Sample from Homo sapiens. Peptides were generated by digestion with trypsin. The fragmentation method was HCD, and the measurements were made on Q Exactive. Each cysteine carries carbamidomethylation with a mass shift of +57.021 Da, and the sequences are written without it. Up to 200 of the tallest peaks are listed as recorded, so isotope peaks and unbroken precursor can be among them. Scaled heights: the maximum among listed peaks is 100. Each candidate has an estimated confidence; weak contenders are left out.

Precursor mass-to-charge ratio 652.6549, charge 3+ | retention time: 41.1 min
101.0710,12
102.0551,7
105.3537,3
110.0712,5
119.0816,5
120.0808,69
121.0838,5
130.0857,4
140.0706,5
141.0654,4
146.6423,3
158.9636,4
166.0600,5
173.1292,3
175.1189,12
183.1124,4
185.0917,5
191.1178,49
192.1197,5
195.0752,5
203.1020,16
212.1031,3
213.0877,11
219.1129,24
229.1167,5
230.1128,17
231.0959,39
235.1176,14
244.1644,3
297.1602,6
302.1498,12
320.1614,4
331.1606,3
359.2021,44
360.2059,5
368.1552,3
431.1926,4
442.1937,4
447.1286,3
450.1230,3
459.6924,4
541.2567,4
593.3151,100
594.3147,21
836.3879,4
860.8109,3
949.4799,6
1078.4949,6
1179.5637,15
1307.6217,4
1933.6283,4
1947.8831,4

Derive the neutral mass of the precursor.
With 1.00728 as the proton mass, (m/z − 1.00728) × 3 = 1954.943 Da.

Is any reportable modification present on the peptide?
Nope.

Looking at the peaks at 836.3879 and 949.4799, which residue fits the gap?
Measured gap 113.0920 versus residue mass 113.0841: a match to leucine or isoleucine (L/I).

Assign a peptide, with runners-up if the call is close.
AFTEVTQTELQDPHPSR, 99%

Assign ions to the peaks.
101.0710	imm Q
102.0551	imm E
110.0712	imm H
120.0808	imm F
121.0838	imm F iso1
175.1189	y1
185.0917	int. PS
191.1178	a2
192.1197	a2 iso1
203.1020	int. TE-CO
212.1031	int. TQ-H2O
213.0877	int. DP
219.1129	b2
229.1167	int. EV
230.1128	int. TQ
231.0959	int. TE
235.1176	int. PH
297.1602	y5++
302.1498	b3-H2O
320.1614	b3
331.1606	int. TQT
359.2021	y3
360.2059	y3 iso1
431.1926	b4-H2O
593.3151	y5
594.3147	y5 iso1
836.3879	y7
949.4799	y8
1179.5637	y10
1307.6217	y11

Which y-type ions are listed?
y1, y3, y5, y7, y8, y10 and y11.

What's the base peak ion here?
For m/z 593.3151, the assignment is y5: the last 5 residues (PHPSR), charge 1+.